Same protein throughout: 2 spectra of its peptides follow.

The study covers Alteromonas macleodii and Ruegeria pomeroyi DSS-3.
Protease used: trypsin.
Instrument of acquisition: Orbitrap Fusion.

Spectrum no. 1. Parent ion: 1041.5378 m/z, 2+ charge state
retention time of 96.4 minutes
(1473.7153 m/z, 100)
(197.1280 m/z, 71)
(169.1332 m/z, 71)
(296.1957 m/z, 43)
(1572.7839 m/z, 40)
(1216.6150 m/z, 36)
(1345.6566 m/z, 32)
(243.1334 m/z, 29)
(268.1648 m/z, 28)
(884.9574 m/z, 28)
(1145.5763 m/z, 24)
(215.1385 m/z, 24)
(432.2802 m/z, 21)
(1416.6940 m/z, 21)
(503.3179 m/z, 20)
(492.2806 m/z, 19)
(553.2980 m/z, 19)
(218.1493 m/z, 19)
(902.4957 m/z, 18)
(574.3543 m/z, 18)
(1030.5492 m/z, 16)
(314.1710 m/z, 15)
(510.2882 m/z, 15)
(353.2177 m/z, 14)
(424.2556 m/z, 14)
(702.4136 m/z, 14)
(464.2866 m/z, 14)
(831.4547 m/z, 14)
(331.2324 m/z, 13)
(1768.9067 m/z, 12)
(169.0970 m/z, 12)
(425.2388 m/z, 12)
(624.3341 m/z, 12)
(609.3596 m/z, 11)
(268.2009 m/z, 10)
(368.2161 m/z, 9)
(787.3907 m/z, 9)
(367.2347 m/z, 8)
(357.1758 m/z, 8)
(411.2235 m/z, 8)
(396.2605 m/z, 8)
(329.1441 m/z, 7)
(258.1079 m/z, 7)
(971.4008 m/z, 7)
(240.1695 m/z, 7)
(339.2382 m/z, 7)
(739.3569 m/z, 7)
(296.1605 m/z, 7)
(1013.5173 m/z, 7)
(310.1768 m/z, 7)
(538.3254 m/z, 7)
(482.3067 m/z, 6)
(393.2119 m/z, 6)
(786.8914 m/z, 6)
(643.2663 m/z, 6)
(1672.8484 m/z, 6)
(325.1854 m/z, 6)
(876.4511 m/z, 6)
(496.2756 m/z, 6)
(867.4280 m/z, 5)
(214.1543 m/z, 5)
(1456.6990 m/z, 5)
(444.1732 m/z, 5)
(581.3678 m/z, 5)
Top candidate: ELAPVVGAEADQAEQAATLAK
Match confidence: 99%
Assigned peaks: 218.1493 y2; 331.2324 y3; 432.2802 y4; 503.3179 y5; 574.3543 y6; 702.4136 y7; 831.4547 y8; 902.4957 y9; 1030.5492 y10; 1145.5763 y11; 1216.6150 y12; 1345.6566 y13; 1416.6940 y14; 1473.7153 y15; 1572.7839 y16; 786.8914 y16++; 1768.9067 y18; 884.9574 y18++; 243.1334 b2; 314.1710 b3; 411.2235 b4; 510.2882 b5; 609.3596 b6; 1013.5173 y10-NH3; 1456.6990 y15-NH3; 296.1605 b3-H2O; 393.2119 b4-H2O; 492.2806 b5-H2O; 215.1385 a2; 581.3678 a6; 169.0970 internal AP; 169.1332 internal PV-CO; 197.1280 internal PV; 258.1079 internal EQ; 268.1648 internal APV; 296.1957 internal PVV; 329.1441 internal QAE; 353.2177 internal PVVG; 357.1758 internal VGAE; 367.2347 internal APVV; 424.2556 internal PVVGA; 444.1732 internal EADQ; 553.2980 internal PVVGAE; 787.3907 y16++ isotope

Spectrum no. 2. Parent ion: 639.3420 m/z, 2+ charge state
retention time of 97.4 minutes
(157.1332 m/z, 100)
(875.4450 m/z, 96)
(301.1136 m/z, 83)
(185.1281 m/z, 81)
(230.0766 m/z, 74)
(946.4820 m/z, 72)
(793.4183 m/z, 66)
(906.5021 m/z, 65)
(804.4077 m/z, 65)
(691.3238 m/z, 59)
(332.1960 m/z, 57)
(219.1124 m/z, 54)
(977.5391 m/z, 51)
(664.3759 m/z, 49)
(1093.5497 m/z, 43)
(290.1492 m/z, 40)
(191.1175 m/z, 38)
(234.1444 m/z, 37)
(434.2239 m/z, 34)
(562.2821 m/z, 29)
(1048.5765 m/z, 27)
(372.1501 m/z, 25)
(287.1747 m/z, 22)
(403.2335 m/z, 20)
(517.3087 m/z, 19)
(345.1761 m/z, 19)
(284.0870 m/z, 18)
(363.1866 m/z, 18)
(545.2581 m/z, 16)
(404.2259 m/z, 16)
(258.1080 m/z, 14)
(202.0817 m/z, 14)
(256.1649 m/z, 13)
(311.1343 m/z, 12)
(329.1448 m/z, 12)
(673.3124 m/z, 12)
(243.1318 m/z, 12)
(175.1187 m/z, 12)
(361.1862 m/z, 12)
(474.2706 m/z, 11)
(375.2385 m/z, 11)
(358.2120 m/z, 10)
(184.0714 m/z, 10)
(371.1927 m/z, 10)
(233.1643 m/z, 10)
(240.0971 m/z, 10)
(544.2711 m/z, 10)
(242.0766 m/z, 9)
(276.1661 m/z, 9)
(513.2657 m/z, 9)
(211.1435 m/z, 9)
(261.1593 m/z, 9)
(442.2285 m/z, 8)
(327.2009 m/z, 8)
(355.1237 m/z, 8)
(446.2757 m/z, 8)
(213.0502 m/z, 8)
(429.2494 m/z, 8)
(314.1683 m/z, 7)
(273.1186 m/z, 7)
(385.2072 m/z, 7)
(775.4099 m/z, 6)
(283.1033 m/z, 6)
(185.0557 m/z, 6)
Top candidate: ALFAALEQAESK
Match confidence: 99%
Assigned peaks: 234.1444 y2; 363.1866 y3; 434.2239 y4; 562.2821 y5; 691.3238 y6; 804.4077 y7; 875.4450 y8; 946.4820 y9; 1093.5497 y10; 185.1281 b2; 332.1960 b3; 403.2335 b4; 474.2706 b5; 345.1761 y3-H2O; 544.2711 y5-H2O; 545.2581 y5-NH3; 673.3124 y6-H2O; 157.1332 a2; 375.2385 a4; 446.2757 a5; 191.1175 internal FA-CO; 219.1124 internal FA; 233.1643 internal LF-CO; 240.0971 internal EQ-H2O; 243.1318 internal LE; 256.1649 internal AAL; 258.1080 internal EQ; 261.1593 internal LF; 290.1492 internal FAA; 311.1343 internal EQA-H2O; 314.1683 internal ALE; 329.1448 internal EQA; 371.1927 internal LEQ; 385.2072 internal AALE; 442.2285 internal ALEQ

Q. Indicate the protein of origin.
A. Glycine--tRNA ligase beta subunit (glyS, Q5LTQ5, Ruegeria pomeroyi).

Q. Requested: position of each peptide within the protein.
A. ELAPVVGAEADQAEQAATLAK (372-392), ALFAALEQAESK (658-669).

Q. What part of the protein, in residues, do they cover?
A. 33 of 735 residues, which is 4%.